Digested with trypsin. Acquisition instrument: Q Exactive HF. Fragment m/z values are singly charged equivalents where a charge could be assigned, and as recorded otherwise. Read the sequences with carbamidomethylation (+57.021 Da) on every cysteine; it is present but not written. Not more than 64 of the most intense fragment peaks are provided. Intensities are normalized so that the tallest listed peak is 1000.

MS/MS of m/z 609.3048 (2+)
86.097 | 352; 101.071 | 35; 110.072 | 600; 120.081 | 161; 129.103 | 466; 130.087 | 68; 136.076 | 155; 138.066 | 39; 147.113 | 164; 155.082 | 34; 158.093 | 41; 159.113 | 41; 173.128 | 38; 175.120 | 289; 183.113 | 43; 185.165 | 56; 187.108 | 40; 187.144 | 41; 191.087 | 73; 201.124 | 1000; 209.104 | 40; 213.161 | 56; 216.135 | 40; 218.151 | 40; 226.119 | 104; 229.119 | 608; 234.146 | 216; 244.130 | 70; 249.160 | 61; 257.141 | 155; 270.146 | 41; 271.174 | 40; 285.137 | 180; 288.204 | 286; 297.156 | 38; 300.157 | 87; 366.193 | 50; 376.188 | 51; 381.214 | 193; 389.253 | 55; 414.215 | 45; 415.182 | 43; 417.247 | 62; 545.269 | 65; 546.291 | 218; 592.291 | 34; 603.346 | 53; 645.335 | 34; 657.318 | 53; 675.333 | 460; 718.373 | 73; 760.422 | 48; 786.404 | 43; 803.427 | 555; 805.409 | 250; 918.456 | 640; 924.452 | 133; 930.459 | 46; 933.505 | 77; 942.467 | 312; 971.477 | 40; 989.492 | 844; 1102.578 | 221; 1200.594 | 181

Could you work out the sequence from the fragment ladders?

Precursor m/z 609.3048, charge 2+, neutral mass 1216.595 Da.

Series: y; read from: C-terminus; start: water plus a proton (19.018):
y1 175.120: +156.102 = R
y2 288.204: +113.084 = L/I
y3 417.247: +129.043 = E
y4 546.291: +129.044 = E
y5 675.333: +129.042 = E
y6 803.427: +128.094 = K
y7 918.456: +115.029 = D
y8 989.492: +71.036 = A
y9 1102.578: +113.086 = L/I
Delta (MH+ - last y): 115.02 = D

b ions in order from the N-terminus, measured from a proton (1.007):
b2 229.119: +228.112 = a mass that would fit D + L/I, or E + V, or M + P
b3 300.157: +71.038 = A
b4 415.182: +115.025 = D

Answer: the peptide is DLADKEEELR, with calculated mass 1216.594 Da. Telling L from I takes more than these masses.

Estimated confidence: very high
Ions assigned: a2 at 201.124 | y8 at 989.492 | y7 at 918.456 | b2 at 229.119 | y6 at 803.427 | y5 at 675.333 | Imm-L/I at 86.097 | y1 at 175.120 | y2 at 288.204 | y9 at 1102.578 | y4 at 546.291 | b3 at 300.157 | internal DK at 244.130 | y3 at 417.247 | y5-H2O at 657.318 | b4 at 415.182 | y6-NH3 at 786.404 | y1-NH3 at 158.093 | internal DK-CO at 216.135 | y8-H2O at 971.477 | y2-NH3 at 271.174